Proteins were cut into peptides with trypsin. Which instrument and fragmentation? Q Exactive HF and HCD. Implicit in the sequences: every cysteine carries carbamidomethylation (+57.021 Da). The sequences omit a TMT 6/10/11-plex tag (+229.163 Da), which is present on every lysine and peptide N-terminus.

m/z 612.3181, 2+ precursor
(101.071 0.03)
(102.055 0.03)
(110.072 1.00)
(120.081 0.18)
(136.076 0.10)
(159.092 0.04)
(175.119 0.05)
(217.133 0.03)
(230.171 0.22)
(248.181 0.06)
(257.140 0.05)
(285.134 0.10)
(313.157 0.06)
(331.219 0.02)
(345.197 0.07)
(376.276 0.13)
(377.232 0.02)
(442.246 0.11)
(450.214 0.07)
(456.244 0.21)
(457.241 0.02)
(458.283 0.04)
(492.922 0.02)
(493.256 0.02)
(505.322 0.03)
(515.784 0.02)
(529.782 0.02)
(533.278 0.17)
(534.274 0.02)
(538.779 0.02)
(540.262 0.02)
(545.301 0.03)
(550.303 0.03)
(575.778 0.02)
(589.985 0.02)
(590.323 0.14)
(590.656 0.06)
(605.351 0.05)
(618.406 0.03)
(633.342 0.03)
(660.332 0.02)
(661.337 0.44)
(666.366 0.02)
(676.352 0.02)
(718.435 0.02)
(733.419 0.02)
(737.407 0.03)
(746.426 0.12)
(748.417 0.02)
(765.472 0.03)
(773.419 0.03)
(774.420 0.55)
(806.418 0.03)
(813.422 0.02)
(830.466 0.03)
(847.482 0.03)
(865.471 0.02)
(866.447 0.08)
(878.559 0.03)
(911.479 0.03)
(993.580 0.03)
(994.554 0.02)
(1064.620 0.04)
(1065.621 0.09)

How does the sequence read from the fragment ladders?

The precursor is at m/z 612.3181, its charge is 2+, and its neutral mass is 1222.622 Da.

From a start of one proton (1.007), the b ions read from the N-terminal end:
b1 331.219: +330.212 = T with the terminal +229.16
b3 533.278: +202.059 = a gap, perhaps A + M, or D + S
b4 661.337: +128.059 = Q
b5 774.420: +113.083 = L/I
b6 911.479: +137.059 = H
Beyond the last b ion, up to the whole peptide (MH+, less water): 294.14 = a gap consistent with F + F

So far the sequence reads T[202.059]QLH[294.14], with masses in place of the unread parts. L is written for L/I.

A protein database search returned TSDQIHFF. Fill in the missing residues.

SD weighs 202.059, for the gap of 202.059.
FF weighs 294.137, for the gap of 294.14.
Total: 1222.619 Da calculated, 1222.622 Da from the precursor.

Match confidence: 0.95
Identified fragments: {"immonium Q": 101.071, "immonium H": 110.072, "immonium F": 120.081, "tag ion": 230.171, "internal HF-CO": 257.140, "internal HF": 285.134, "y2": 313.157, "b1": 331.219, "y3": 450.214, "b6 2+": 456.244, "b7 2+": 529.782, "b3": 533.278, "a4": 633.342, "b4": 661.337, "a5": 746.426, "b5": 774.420, "b6": 911.479}